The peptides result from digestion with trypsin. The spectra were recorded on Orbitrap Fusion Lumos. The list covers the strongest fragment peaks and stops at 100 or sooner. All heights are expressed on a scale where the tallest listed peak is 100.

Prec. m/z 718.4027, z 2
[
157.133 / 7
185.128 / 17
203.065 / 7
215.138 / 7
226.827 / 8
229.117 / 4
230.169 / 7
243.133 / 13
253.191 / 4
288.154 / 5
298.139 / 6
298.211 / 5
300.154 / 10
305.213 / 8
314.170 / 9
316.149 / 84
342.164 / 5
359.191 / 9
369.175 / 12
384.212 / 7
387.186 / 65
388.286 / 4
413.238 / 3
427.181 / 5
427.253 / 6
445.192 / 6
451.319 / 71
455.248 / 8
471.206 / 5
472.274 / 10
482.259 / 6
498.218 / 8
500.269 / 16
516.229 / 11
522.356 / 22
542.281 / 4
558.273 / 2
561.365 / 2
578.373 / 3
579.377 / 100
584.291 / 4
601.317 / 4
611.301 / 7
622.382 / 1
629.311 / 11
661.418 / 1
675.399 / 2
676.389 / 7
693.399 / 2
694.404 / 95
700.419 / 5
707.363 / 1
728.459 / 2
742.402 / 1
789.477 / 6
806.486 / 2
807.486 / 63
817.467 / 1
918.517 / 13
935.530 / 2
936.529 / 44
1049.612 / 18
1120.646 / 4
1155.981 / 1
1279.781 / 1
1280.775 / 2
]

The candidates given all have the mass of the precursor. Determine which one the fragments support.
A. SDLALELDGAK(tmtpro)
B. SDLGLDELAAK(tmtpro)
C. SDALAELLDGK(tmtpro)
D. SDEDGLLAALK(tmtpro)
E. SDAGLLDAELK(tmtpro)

The answer is A. The matched b and y ions number 14 for A, 5 for B, 4 for C, 2 for D and 2 for E.

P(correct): 99%
Fragment annotation: 451.319 -> y1+, 522.356 -> y2+, 579.377 -> y3+, 694.404 -> y4+, 807.486 -> y5+, 936.529 -> y6+, 1049.612 -> y7+, 1120.646 -> y8+, 203.065 -> b2+, 316.149 -> b3+, 387.186 -> b4+, 500.269 -> b5+, 629.311 -> b6+, 742.402 -> b7+, 561.365 -> y3-H2O+, 676.389 -> y4-H2O+, 789.477 -> y5-H2O+, 918.517 -> y6-H2O+, 298.139 -> b3-H2O+, 369.175 -> b4-H2O+, 482.259 -> b5-H2O+, 611.301 -> b6-H2O+, 288.154 -> a3+, 359.191 -> a4+, 472.274 -> a5+, 601.317 -> a6+, 157.133 -> internal LA-CO, 185.128 -> internal LA, 215.138 -> internal LE-CO, 229.117 -> internal DL, 243.133 -> internal LE, 298.211 -> internal LAL, 300.154 -> internal DLA, 314.170 -> internal ALE, 413.238 -> internal DLAL, 427.253 -> internal LALE, 305.213 -> whole tag